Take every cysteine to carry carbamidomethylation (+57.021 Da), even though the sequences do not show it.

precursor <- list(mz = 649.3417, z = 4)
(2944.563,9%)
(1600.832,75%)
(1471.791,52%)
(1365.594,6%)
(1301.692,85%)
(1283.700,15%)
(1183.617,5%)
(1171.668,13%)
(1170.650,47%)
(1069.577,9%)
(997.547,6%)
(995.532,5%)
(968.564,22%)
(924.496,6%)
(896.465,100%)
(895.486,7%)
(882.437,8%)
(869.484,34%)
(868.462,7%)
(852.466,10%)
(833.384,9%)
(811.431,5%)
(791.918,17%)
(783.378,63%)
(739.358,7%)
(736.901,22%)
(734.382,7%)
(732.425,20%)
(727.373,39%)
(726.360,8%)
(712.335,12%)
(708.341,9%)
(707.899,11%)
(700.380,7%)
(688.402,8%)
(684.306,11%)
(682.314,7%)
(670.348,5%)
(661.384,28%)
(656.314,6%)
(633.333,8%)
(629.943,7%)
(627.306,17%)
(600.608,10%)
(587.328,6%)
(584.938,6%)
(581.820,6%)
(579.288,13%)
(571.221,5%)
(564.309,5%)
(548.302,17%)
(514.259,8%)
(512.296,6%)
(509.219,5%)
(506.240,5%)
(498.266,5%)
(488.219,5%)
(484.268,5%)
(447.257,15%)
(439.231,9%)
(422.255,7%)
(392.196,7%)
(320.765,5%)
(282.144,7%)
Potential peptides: none found

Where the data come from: Source organism: Homo sapiens. The digest was prepared with trypsin. Which instrument? maXis.